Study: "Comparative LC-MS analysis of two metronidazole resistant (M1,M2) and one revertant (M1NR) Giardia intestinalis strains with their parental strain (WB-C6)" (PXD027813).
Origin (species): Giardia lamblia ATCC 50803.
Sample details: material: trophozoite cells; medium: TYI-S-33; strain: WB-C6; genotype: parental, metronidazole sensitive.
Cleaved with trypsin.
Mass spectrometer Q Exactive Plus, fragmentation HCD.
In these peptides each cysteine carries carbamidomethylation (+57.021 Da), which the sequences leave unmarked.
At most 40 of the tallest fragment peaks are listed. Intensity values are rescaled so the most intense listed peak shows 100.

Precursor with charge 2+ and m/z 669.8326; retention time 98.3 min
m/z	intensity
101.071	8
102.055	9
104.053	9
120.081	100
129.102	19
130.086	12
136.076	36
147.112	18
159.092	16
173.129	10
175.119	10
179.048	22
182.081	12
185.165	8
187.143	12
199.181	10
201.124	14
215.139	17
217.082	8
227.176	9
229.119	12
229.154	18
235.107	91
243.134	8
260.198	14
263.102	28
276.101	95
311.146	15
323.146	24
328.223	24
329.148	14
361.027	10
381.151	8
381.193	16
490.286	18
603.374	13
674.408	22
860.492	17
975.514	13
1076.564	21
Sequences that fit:
* DFTDWAITEIK: 99%
Formula: C62H91N13O20
Calculated monoisotopic mass: 1337.6503 Da
Cleavages seen: 8 of 10
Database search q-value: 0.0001
Source protein: Activator of Hsp90 ATPase (GL50803_0010423, A0A644F5U5)
Measured neutral mass: 1337.651 Da
Residues whose order the peaks leave open: D1-F2, T8-E9
Peak annotations:
immonium E 102.055
immonium F 120.081
y1-H2O 129.102
y1-NH3 130.086
y1 147.112
immonium W 159.092
int. IT-CO 187.143
int. IT 215.139
int. TD 217.082
a2 235.107
int. EI 243.134
y2 260.198
b2 263.102
y4 490.286
y5 603.374
y6 674.408
y7 860.492
y8 975.514
y9 1076.564